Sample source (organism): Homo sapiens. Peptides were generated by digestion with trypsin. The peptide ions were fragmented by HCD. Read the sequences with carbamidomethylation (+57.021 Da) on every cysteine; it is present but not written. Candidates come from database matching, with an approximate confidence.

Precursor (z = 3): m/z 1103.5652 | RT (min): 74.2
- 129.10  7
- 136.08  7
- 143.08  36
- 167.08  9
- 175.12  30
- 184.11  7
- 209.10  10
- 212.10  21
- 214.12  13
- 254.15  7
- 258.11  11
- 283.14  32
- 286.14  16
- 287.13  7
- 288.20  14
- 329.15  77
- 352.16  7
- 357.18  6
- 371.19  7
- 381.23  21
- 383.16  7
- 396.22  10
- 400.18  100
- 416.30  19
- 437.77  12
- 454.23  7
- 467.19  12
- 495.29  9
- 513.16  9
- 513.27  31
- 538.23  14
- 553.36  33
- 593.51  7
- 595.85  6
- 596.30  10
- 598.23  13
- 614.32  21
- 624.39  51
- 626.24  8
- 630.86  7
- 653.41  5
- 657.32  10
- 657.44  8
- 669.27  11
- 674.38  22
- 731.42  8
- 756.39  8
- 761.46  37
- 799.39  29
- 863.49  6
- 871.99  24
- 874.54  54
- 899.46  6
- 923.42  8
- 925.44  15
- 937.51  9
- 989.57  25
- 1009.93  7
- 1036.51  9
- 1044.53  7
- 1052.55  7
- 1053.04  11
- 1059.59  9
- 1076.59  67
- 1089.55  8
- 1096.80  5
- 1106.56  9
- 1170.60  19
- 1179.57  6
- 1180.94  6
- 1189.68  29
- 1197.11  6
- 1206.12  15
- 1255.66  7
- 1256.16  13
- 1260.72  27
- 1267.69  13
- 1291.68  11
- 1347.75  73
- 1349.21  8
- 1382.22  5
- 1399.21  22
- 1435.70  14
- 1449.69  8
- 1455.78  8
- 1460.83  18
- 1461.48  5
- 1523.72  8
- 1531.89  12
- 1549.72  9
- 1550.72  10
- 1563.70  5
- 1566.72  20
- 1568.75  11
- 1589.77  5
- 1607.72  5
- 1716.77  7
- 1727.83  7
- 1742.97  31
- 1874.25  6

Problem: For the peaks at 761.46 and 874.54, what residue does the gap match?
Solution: The gap equals 113.08 and corresponds to leucine or isoleucine (L/I), which has a residue mass of 113.08.

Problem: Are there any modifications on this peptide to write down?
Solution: Yes, record carbamylation on the N-terminus.

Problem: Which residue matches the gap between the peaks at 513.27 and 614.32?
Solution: The spacing comes out at 101.05. That corresponds to threonine (T), residue mass 101.05.

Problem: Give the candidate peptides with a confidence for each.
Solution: [+43.0058]-VADALTNAVAHVDDMPNALSALSDLHAHKLR (prob. 0.99)

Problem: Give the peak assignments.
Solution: y1 = 175.12, y2 = 288.20, y3 = 416.30, y4 = 553.36, y5 = 624.39, y6 = 761.46, y6++ = 381.23, y7 = 874.54, y7++ = 437.77, y8 = 989.57, y8++ = 495.29, y9 = 1076.59, y10 = 1189.68, y11 = 1260.72, y11++ = 630.86, y12 = 1347.75, y12++ = 674.38, y13 = 1460.83, y14 = 1531.89, y16 = 1742.97, y16++ = 871.99, y17++ = 937.51, y19++ = 1052.55, y21++ = 1170.60, y22++ = 1206.12, y23++ = 1255.66, b1 = 143.08, b2 = 214.12, b3 = 329.15, b4 = 400.18, b5 = 513.27, b6 = 614.32, b8 = 799.39, b11 = 1106.56, b14 = 1435.70, b15 = 1566.72, y16-NH3++ = 863.49, y22-H2O++ = 1197.11, b6-H2O = 596.30, b15-NH3 = 1549.72, internal-PN-CO = 184.11, internal-AH = 209.10, internal-PN = 212.10, internal-ADA = 258.11, internal-PNA = 283.14, internal-TNA = 287.13, internal-HVD = 352.16, internal-ADAL = 371.19, internal-PNAL = 396.22, internal-HVDD = 467.19, y23++ isotope = 1256.16, b15-NH3 isotope = 1550.72

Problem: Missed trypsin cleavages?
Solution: No cut occurred after K29, so the count is 1.

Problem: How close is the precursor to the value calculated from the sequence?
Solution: We calculate m/z 1103.5650, so the error is +0.2 ppm.